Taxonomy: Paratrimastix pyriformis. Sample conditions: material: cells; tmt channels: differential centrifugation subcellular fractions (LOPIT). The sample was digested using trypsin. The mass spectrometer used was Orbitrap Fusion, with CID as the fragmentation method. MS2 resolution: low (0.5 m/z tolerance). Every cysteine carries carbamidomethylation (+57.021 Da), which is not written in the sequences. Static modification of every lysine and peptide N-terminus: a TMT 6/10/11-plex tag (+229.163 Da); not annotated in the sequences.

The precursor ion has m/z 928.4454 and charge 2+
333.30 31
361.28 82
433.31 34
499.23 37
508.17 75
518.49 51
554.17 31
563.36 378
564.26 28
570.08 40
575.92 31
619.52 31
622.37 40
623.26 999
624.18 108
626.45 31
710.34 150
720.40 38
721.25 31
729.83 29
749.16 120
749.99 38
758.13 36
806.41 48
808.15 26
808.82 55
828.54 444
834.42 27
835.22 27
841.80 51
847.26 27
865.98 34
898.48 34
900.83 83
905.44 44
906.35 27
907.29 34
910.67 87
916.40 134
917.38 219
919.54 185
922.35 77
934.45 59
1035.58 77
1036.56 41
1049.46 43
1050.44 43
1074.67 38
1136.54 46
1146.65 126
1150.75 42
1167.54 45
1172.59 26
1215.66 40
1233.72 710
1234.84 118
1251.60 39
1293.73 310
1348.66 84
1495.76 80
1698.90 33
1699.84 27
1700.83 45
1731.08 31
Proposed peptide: MFDSPDQGADLFAGR
Assignment confidence: 0.99
Competing matches: nothing close
Modifications: only the fixed ones
Theoretical neutral mass: 1854.8773 Da
Mass error: -0.6 ppm
Explained intensity: 67%
Bonds covered: 8 of 14
Termini: one end was not made by the enzyme
Peak annotations: {"b3": 623.26, "y12": 1233.72, "y5": 563.36, "b10": 1293.73, "y9-NH3": 917.38, "parent-H2O 2+": 919.54, "b4": 710.34, "y9-H2O": 916.40, "y11": 1146.65, "y12 iso1": 1234.84, "b3 iso1": 624.18, "y13": 1348.66, "b1": 361.28, "y14": 1495.76, "b6": 922.35, "b2": 508.17, "y9": 934.45, "y8": 806.41, "b7": 1050.44, "y10": 1049.46, "y12-H2O": 1215.66, "y4-NH3": 433.31, "a1": 333.30, "y5 iso1": 564.26}